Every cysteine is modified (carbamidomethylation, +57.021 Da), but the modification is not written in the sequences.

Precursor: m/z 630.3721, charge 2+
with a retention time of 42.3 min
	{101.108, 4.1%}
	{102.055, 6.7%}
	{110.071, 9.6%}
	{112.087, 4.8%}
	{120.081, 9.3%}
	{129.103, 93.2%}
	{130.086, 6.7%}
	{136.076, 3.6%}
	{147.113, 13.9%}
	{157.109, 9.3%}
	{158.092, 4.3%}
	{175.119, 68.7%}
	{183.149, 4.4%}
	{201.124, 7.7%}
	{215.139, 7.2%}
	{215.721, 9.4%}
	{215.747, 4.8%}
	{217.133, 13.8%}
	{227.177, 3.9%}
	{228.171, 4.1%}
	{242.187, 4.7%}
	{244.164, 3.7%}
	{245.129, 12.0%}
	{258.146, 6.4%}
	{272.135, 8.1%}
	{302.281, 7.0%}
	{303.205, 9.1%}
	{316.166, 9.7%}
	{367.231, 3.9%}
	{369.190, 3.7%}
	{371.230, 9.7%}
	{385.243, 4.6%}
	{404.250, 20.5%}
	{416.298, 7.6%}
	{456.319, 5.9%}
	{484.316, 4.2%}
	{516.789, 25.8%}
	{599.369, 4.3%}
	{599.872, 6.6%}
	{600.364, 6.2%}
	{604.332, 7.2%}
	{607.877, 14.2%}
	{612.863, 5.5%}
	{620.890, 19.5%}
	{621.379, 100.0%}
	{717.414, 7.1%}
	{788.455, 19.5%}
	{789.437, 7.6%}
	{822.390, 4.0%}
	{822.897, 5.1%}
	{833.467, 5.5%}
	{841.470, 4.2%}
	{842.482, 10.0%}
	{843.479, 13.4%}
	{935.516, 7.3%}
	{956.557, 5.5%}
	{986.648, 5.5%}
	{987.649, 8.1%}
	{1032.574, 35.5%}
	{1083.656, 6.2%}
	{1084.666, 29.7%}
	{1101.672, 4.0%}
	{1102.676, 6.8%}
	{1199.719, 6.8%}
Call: KVPFAIATTSPK
How sure: near certain, 99%
Modifications: none | Chemical formula: C59H98N14O16 | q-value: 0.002 | Protein's organism: Ectocarpus siliculosus | Precursor neutral mass: 1258.730 Da | Residues whose order the peaks leave open: K1-V2, A7-S10
Labelled peaks: 129.103: y1-H2O, 1032.574: y10, 516.789: y10++, 788.455: y8, 147.113: y1, 316.166: internal-PFA, 120.081: imm. F, 935.516: y9, 604.332: y6, 717.414: y7, 130.086: y1-NH3, 228.171: b2, 101.108: a1, 244.164: y2

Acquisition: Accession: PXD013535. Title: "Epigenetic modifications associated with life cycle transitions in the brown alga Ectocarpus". Species of origin: Ectocarpus siliculosus. Experimental condition: strain: Ec32; material: histones from isolated nuclei; extract: acid-extracted histones, SDS-PAGE gel band, protease digest. Protease used: trypsin. Fragmentation by HCD; spectra measured on Q Exactive HF-X.